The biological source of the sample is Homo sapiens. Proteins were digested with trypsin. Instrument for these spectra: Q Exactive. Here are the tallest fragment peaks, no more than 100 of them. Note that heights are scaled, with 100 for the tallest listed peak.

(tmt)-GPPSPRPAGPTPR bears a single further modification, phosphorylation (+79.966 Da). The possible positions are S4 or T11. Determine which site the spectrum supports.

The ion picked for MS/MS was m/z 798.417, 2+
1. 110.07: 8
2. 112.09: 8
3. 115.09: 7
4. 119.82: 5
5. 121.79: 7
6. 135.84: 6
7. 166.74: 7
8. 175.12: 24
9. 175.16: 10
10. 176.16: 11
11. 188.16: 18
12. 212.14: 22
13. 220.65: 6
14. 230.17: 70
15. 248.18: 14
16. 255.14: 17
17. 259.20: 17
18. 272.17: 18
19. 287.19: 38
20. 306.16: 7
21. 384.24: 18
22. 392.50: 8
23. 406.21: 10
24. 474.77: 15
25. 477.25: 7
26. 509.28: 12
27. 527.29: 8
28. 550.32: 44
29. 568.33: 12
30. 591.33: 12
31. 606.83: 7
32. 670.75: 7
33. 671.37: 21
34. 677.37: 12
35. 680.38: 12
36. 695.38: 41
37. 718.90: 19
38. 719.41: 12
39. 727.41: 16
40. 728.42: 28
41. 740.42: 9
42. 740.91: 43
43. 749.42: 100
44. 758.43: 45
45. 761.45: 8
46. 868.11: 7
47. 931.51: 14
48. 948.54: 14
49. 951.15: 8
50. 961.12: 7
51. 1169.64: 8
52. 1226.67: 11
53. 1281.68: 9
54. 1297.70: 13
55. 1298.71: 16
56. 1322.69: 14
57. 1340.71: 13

y9 2+ at 474.77, y7 at 695.38 and y9 at 948.54: consistent with S4, not with T11. S4 bears the modification, and the peptide is (tmt)-GPPS(ph)PRPAGPTPR.

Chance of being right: 99%
Matched peaks: 175.12 (y1 +R) | 272.17 (y2 +P) | 527.29 (y5 +GPT) | 695.38 (y7 +PA) | 948.54 (y9 +PR) | 474.77 (y9 2+) | 287.19 (b1 +(tmt)-G) | 384.24 (b2 +P) | 255.14 (y2-NH3) | 509.28 (y5-H2O) | 677.37 (y7-H2O) | 931.51 (y9-NH3) | 550.32 (b4-H3PO4) | 1226.67 (b11-H3PO4) | 259.20 (a1) | 749.42 (prec-H3PO4 2+) | 112.09 (R-NH3 immonium) | 230.17 (intact tag)